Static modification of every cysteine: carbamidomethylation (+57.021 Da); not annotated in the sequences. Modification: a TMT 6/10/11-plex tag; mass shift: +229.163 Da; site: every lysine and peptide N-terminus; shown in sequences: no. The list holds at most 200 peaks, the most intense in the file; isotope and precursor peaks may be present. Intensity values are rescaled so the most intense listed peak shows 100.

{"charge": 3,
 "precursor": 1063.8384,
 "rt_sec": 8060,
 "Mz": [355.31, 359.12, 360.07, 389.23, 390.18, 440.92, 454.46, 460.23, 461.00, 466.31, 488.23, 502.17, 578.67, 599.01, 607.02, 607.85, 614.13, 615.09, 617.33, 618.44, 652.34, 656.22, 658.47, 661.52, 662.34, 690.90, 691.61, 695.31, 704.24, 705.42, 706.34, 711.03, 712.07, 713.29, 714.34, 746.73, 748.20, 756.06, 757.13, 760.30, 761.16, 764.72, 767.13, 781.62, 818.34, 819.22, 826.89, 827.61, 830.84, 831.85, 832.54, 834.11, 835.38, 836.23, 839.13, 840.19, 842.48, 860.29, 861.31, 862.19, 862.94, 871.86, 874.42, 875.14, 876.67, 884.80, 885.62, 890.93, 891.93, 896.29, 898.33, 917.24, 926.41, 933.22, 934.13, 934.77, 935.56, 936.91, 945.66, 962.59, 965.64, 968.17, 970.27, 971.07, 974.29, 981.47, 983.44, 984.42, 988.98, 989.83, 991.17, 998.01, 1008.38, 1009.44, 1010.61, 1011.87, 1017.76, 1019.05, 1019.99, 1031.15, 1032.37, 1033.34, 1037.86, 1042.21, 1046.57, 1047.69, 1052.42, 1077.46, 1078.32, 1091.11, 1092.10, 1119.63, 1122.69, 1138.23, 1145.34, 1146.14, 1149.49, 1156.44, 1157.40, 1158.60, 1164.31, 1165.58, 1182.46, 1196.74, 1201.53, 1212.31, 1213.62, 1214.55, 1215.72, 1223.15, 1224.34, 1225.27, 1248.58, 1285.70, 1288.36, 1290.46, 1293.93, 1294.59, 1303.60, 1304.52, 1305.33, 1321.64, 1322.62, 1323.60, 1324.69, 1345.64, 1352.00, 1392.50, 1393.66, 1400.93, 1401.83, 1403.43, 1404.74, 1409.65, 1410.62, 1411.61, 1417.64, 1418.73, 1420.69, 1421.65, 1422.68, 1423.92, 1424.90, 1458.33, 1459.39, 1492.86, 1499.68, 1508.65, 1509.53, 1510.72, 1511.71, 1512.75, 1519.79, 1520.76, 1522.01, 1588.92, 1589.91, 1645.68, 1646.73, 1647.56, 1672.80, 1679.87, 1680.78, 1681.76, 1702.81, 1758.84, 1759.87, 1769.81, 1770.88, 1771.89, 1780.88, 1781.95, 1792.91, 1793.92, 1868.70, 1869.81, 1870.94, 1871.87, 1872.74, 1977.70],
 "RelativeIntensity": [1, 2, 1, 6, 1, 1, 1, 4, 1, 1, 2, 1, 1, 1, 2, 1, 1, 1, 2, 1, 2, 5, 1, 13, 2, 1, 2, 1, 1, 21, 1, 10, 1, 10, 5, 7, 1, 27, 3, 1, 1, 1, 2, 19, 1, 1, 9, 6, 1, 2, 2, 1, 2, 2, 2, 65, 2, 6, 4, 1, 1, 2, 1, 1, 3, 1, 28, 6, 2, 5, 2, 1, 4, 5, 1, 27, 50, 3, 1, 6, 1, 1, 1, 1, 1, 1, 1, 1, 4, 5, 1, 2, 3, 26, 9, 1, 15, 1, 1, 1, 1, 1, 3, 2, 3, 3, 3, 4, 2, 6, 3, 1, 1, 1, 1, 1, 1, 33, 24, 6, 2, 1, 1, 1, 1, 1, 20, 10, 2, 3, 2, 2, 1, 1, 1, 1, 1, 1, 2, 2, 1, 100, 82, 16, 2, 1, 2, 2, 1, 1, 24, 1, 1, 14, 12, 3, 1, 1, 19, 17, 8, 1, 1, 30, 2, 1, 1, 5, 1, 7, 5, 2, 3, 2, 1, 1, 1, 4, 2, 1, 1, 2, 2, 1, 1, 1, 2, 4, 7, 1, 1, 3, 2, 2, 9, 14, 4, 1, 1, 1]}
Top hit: CM(+15.99)TEEIFGPVTCVVPFDSEEEVITR
Confidence in the match: confident, 99%
Close rivals: none found
Calculated mass: 3188.4919 Da; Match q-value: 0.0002; From protein: 2-aminomuconic semialdehyde dehydrogenase (Aldh8a1, Q8BH00); Organism: Mus musculus; Residues whose order the peaks leave open: C1-E5, P9-V10, P15-F16, S18-E21, I23-R25
Ions assigned: y3 389.23, y4 488.23, y11^2 661.52, b10^2 705.42, y12^2 711.03, b11^2 756.06, b12-H2O^2 826.89, y14^2 840.19, b13^2 885.62, y15^2 890.93, b5 896.29, b14^2 934.77, y8 962.59, y17^2 988.98, b6 1009.44, b6 M+1 1010.61, y18^2 1017.76, y9 1077.46, y9 M+1 1078.32, y19^2 1091.11, b7 1156.44, b7 M+1 1157.40, b8 or b19-H2O^2 1213.62, y11-H2O 1303.60, y11 1321.64, y11 M+1 1322.62, b10 1409.65, b10 M+1 1410.62, y12 1420.69, y12 M+1 1421.65, b11 1510.72, b11 M+1 1511.71, y13 1519.79, y13 M+1 1520.76, y14 1679.87, y14 M+1 1680.78, b13 1769.81

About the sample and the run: The sample was obtained from Mus musculus. Sample conditions: material: liver; strain: Collaborative Cross inbred strains (mixed); mixed: 10 Collaborative Cross mice of both sexes plus pooled reference channel. Enzyme: trypsin. Instrument: Orbitrap Fusion Lumos, CID. Fragment m/z values are accurate only to about 0.5.